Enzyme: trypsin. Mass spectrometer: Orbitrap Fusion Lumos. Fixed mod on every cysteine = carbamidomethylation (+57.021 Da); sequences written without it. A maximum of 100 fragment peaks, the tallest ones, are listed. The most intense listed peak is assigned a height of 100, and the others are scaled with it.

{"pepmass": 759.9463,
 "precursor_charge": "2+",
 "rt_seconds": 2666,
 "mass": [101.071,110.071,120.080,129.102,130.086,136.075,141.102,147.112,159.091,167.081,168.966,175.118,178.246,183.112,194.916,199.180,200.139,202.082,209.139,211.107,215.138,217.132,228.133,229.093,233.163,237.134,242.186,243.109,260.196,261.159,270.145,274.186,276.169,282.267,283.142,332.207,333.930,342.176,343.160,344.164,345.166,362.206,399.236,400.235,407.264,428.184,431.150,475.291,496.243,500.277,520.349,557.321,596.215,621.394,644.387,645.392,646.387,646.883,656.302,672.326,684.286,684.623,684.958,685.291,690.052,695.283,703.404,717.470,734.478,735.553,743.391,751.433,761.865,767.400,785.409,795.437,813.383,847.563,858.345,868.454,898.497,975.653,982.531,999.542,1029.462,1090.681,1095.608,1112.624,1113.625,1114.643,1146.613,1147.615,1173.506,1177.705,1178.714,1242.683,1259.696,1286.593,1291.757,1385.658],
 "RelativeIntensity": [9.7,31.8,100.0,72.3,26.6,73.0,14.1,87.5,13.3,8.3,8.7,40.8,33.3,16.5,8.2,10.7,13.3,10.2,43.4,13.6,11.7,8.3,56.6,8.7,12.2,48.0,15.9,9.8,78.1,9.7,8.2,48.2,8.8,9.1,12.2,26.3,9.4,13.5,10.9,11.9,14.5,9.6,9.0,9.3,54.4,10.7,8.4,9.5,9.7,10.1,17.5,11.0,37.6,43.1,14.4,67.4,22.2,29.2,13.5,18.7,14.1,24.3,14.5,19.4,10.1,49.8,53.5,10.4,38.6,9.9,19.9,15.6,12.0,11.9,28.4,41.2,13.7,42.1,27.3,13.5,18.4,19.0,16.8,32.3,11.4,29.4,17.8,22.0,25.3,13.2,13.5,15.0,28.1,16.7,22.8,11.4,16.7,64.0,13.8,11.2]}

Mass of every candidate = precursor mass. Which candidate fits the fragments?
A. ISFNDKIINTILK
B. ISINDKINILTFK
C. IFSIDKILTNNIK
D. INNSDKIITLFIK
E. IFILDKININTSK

Candidate D: INNSDKIITLFIK.

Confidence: very high, 99%
Peak assignments: 147.112 [y1] | 260.196 [y2] | 407.264 [y3] | 520.349 [y4] | 621.394 [y5] | 734.478 [y6] | 847.563 [y7] | 975.653 [y8] | 1090.681 [y9] | 1177.705 [y10] | 1291.757 [y11] | 646.387 [y11++] | 703.404 [y12++] | 228.133 [b2] | 342.176 [b3] | 672.326 [b6] | 785.409 [b7] | 898.497 [b8] | 999.542 [b9] | 500.277 [b9++] | 1112.624 [b10] | 1259.696 [b11] | 129.102 [y1-H2O] | 130.086 [y1-NH3] | 242.186 [y2-H2O] | 211.107 [b2-NH3] | 767.400 [b7-H2O] | 1095.608 [b10-NH3] | 200.139 [a2] | 751.433 [precursor-NH3++] | 202.082 [NS internal] | 215.138 [IT internal] | 229.093 [NN internal] | 233.163 [LF-CO internal] | 261.159 [LF internal] | 362.206 [TLF internal] | 431.150 [NNSD internal] | 475.291 [ITLF internal] | 120.080 [imm. F] | 646.883 [y11++ 13C] | 1113.625 [b10 13C] | 1178.714 [y10 13C]